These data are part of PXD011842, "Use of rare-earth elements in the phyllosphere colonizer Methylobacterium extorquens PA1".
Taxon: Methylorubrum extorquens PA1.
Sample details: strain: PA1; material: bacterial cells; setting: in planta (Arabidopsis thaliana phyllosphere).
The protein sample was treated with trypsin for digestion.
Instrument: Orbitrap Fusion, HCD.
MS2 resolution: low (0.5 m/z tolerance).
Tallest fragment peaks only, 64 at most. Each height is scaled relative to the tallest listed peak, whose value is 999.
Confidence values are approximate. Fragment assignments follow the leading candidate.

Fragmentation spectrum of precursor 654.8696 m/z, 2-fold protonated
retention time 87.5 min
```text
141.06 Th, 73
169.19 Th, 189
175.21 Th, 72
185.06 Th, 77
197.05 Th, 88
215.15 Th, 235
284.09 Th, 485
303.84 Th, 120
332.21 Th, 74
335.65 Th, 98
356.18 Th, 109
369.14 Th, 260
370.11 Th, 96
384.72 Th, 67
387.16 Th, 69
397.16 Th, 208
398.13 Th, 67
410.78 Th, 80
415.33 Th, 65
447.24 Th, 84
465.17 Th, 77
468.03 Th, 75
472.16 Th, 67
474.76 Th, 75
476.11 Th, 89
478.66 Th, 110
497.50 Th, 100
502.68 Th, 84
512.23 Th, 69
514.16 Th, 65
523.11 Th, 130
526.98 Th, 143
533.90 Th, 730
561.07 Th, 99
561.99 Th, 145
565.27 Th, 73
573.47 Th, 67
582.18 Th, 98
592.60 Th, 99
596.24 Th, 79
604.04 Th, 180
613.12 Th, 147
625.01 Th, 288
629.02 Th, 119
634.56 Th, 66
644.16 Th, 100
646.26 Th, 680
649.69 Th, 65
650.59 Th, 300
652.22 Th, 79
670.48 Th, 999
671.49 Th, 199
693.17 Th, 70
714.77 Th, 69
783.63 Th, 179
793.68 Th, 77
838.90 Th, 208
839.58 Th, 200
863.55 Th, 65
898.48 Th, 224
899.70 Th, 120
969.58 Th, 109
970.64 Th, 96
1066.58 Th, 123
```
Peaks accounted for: {"y1+": 175.21, "a2+": 215.15, "y5++": 335.65, "y3-H2O+": 369.14, "y3+": 387.16, "y9++": 533.90, "y4+": 573.47, "precursor-H2O++": 646.26, "y5+": 670.48, "y5+ iso1": 671.49, "y6+": 783.63, "y7+": 898.48, "y8+": 969.58, "y9+": 1066.58}
ID: EIPADIPWVLR, near certain, 99%
PTMs: none; Formula: C62H97N15O16; Monoisotopic mass: 1307.7238 Da; Mass error: +0.7 ppm; Matched intensity: 41%; Backbone bonds with an ion: 8 of 10; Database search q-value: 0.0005; Observed mass: 1307.725 Da; Order not shown by the fragments: E1-I2, V9-L10